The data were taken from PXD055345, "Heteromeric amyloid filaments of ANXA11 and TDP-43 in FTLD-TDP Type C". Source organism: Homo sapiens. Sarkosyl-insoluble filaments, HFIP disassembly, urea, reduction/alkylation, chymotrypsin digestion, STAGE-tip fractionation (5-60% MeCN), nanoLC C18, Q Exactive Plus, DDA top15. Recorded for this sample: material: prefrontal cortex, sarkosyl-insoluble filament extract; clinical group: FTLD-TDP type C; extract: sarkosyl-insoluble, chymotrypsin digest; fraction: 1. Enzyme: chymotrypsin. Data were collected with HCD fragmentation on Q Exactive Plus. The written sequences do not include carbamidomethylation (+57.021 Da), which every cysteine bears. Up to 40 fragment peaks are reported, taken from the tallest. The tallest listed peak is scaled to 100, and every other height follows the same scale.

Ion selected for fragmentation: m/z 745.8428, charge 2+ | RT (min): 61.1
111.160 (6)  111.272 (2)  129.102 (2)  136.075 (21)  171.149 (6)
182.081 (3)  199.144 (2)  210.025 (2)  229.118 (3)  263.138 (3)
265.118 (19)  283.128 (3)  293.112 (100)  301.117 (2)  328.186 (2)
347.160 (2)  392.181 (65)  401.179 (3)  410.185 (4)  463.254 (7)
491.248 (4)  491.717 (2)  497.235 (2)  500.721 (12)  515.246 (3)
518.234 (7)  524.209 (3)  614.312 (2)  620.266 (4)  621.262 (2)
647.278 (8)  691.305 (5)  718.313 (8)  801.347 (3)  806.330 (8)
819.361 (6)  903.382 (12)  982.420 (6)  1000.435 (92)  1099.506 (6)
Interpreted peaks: 182.081 = y1 +Y; 283.128 = y2 +T; 620.266 = y5 +HEA; 691.305 = y6 +A; 806.330 = y7 +N[Deamidated]; 903.382 = y8 +P; 1000.435 = y9 +P; 500.721 = y9^2; 1099.506 = y10 +V; 293.112 = b2 +YE; 392.181 = b3 +V; 491.248 = b4 +V; 982.420 = y9-H2O; 491.717 = y9-H2O^2; 265.118 = a2; 463.254 = a4; 171.149 = int. VV-CO; 199.144 = int. VV; 229.118 = int. EV; 328.186 = int. EVV; 518.234 = int. PPN[Deamidated]AH; 621.262 = int. PN[Deamidated]AHEA; 647.278 = int. PPN[Deamidated]AHE; 136.075 = immonium Y
Suggested sequence: YEVVPPN[Deamidated]AHEATY (confidence 99%)
Formula: C68H95N15O23; Calculated monoisotopic mass: 1489.6725 Da; Matched intensity: 89%; Cleavages seen: 9 of 12; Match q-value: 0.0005; Observed mass: 1489.671 Da; Stretches of unproven order: Y1-E2, H9-A11